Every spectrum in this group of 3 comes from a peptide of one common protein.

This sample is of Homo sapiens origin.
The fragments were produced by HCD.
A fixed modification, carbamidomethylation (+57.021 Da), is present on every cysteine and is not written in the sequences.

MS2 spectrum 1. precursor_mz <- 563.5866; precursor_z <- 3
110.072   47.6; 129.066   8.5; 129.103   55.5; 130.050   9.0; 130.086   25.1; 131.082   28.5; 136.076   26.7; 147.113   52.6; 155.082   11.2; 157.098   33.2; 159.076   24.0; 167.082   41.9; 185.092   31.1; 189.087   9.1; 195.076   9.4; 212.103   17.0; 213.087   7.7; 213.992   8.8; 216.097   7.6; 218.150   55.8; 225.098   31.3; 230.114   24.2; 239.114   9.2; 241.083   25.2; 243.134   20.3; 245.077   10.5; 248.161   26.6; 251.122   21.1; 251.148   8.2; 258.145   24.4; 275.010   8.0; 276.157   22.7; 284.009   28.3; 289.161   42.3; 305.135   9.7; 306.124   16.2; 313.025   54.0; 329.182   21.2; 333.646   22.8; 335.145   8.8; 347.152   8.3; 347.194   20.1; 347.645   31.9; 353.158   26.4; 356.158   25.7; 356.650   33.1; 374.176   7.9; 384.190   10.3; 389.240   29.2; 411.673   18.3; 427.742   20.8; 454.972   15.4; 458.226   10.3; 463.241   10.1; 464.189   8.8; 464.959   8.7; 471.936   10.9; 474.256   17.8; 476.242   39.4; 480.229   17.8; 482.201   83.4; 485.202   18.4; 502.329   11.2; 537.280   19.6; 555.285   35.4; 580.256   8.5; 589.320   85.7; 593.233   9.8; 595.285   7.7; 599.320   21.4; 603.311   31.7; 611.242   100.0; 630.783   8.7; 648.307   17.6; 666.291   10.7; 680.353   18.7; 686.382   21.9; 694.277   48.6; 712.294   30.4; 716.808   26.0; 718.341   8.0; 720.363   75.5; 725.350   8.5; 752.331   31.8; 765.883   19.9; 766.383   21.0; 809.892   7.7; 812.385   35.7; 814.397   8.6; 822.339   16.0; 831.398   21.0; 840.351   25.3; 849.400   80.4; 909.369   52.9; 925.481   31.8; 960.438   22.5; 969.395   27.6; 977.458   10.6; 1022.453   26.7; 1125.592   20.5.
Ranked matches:
1) HSQEETQEMLEEAK - very high, 99%
Matched peaks:
110.07,immonium H
129.10,y1-H2O
130.09,y1-NH3
147.11,y1
212.10,int. TQ-H2O
216.10,int. SQ
218.15,y2
225.10,b2
230.11,int. TQ
243.13,int. LE
306.12,b5²⁺
329.18,y3-H2O
335.15,b3-H2O
347.19,y3
347.65,b6-H2O²⁺
353.16,b3
356.65,b6²⁺
374.18,int. EML
411.67,b7-H2O²⁺
458.23,y4-H2O
464.19,b4-H2O
476.24,y4
480.23,y8-H2O²⁺
482.20,b4
485.20,b8²⁺
589.32,y5
593.23,b5-H2O
595.29,y10-H2O²⁺
611.24,b5
694.28,b6-H2O
712.29,b6
720.36,y6
822.34,b7-H2O
831.40,y7-H2O
840.35,b7
849.40,y7
960.44,y8-NH3
969.40,b8
977.46,y8

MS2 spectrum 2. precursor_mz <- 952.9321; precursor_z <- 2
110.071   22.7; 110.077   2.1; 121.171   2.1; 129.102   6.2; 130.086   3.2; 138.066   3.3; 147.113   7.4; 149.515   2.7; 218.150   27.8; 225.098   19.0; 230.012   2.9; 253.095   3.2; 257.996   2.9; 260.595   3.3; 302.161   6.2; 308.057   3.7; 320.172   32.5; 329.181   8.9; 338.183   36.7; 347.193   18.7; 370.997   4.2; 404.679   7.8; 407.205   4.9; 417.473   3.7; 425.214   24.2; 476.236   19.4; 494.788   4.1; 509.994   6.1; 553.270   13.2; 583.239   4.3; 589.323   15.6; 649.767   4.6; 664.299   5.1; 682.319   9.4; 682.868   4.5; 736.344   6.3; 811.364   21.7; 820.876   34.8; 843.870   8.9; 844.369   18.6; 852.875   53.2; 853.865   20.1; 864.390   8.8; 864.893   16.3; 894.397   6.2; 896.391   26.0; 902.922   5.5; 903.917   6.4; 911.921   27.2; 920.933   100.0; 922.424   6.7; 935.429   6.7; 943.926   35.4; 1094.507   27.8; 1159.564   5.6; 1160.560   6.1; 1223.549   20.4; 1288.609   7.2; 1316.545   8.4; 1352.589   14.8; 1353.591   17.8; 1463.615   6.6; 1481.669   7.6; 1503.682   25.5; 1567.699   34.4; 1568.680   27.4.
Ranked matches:
1) ISHSQEETQEM[+15.9949]LEEAK - very high, 99%
Matched peaks:
110.07,immonium H
129.10,y1-H2O
130.09,y1-NH3
147.11,y1
218.15,y2
225.10,int. SH
320.17,b3-H2O
329.18,y3-H2O
338.18,b3
347.19,y3
407.21,b4-H2O
425.21,b4
476.24,y4
553.27,b5
589.32,y5
649.77,b11-H2O²⁺
664.30,b6-H2O
682.32,b6
811.36,b7
820.88,y14-CH4SO²⁺
843.87,y14-H2O²⁺
844.37,b14²⁺
852.88,y14²⁺
864.39,y15-CH4SO²⁺
864.89,y15-CH4SO²⁺ 13C
894.40,b8-H2O
896.39,y15²⁺
920.93,precursor-CH4SO²⁺
943.93,precursor-H2O²⁺
1094.51,y9
1223.55,y10
1316.55,b11
1352.59,y11
1353.59,y11 13C
1463.62,y12-NH3
1503.68,y13-CH4SO
1567.70,y13

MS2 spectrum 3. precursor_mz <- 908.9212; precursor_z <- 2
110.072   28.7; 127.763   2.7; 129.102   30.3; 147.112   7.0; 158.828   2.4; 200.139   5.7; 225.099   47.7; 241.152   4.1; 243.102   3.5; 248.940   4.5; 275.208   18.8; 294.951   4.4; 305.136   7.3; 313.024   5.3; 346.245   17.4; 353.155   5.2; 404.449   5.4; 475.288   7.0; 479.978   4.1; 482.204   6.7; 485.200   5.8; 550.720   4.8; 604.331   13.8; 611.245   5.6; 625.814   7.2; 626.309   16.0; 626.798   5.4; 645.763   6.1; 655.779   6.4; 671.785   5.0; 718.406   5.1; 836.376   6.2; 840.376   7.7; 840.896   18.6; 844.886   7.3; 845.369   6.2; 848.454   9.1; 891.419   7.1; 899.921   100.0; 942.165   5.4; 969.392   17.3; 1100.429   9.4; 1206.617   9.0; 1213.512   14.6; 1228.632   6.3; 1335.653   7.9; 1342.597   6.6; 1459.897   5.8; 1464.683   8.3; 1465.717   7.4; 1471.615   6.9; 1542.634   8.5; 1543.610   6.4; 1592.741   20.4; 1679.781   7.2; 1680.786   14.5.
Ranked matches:
1) HSQEETQEMLEEAKK - very high, 99%
Matched peaks:
110.07,immonium H
129.10,y1-H2O
147.11,y1
200.14,int. AK
225.10,b2
275.21,y2
346.25,y3
353.16,b3
475.29,y4
482.20,b4
485.20,b8²⁺
550.72,b9²⁺
604.33,y5
611.25,b5
671.79,b11²⁺
848.45,y7
899.92,precursor-H2O²⁺
969.39,b8
1100.43,b9
1206.62,y10
1213.51,b10
1335.65,y11
1464.68,y12
1471.62,b12
1542.63,b13
1592.74,y13
1679.78,y14
1680.79,y14 13C

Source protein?
Prefoldin subunit 4 (PFDN4, Q9NQP4).

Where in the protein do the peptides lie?
ISHSQEETQEMLEEAK (76-91), HSQEETQEMLEEAK (78-91), HSQEETQEMLEEAKK (78-92).

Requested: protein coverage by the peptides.
Of the 134 residues in the protein, the peptides cover 17, or 13%.